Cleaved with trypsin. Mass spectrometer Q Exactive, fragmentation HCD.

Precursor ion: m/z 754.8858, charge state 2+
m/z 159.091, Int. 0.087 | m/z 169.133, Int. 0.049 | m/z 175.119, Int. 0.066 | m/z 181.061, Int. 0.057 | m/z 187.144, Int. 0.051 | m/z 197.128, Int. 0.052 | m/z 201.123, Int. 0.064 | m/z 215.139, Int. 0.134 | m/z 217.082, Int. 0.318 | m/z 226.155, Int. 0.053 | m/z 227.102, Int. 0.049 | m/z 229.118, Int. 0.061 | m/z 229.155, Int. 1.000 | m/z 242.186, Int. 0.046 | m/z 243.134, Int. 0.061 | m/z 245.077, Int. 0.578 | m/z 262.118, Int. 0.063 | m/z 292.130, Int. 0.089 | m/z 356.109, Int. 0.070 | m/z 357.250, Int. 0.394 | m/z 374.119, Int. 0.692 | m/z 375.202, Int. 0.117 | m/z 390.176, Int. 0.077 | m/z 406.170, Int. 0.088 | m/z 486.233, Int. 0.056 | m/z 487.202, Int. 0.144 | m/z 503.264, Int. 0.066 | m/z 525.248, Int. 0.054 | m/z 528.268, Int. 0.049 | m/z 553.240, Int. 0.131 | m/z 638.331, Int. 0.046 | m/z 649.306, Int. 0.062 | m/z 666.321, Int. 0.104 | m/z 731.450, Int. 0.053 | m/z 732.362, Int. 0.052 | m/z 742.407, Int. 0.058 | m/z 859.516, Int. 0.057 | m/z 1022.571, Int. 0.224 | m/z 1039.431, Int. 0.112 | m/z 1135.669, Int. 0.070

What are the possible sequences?
* DEEIYQNFIKPL	99%

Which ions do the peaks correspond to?
215.139 internal-EI-CO, 217.082 a2, 226.155 internal-KP, 229.155 y2, 242.186 internal-IK, 243.134 internal-EI, 245.077 b2, 262.118 internal-NF, 292.130 internal-YQ, 356.109 b3-H2O, 357.250 y3, 374.119 b3, 375.202 internal-NFI, 390.176 internal-QNF, 406.170 internal-YQN, 487.202 b4, 503.264 internal-QNFI, 553.240 internal-YQNF, 731.450 y6, 859.516 y7, 1022.571 y8, 1039.431 b8, 1135.669 y9